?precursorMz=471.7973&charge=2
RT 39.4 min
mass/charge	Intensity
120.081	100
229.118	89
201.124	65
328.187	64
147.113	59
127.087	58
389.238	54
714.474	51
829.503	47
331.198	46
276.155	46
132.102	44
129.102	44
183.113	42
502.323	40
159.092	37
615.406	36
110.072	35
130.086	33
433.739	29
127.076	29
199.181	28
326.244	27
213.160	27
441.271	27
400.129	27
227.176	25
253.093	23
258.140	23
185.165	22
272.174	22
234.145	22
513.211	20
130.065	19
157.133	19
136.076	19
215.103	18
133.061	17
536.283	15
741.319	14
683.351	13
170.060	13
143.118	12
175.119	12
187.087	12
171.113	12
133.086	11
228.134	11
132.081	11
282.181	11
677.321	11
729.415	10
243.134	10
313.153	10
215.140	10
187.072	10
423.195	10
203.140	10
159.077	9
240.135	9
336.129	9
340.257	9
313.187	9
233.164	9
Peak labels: y1-H2O (129.10), y1-NH3 (130.09), y1 (147.11), a2 (201.12), b2 (229.12), y2 (276.16), internal-VLI (326.24), b3 (328.19), internal-LII (340.26), y3 (389.24), b4 (441.27), y4 (502.32), y5 (615.41), y6 (714.47), y7 (829.50)
Match: LDVLIIEK
Estimated confidence: 0.99
Explained intensity: 40%

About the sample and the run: Protein cleavage by trypsin. The fragmentation method was HCD, and the measurements were made on Q Exactive HF.